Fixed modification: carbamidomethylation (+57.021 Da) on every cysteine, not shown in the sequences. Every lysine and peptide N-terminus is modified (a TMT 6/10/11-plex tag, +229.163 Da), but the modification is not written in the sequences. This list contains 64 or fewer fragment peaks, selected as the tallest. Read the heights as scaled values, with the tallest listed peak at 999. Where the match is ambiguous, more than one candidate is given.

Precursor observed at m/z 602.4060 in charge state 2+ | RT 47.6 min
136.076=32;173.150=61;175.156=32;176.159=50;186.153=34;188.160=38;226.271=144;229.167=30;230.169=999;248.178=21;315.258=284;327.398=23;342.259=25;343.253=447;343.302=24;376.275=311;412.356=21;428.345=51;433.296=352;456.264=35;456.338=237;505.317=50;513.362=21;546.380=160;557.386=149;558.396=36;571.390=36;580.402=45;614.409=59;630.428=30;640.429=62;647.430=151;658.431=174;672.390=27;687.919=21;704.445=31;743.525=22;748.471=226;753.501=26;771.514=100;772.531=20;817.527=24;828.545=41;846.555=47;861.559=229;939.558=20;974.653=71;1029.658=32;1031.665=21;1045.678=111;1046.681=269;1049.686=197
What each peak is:
intact tag	230.17
b1	343.25
y2	433.30
y1	376.28
a1	315.26
b2	456.34
y6	861.56
y5	748.47
b4	658.43
y3	546.38
y4	647.43
b3	557.39
b5	771.51
b4-18	640.43
a2	428.35
b6	828.55
b5-18	753.50
a5	743.53
Candidate peptides:
1) LLTTIGK (tentative, 50%)
2) ILTTLGK (tentative, 50%)

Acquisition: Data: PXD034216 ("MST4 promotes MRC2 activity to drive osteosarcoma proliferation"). Sample from Homo sapiens. The proteins were cleaved with trypsin. Which instrument and fragmentation? Orbitrap Fusion and HCD.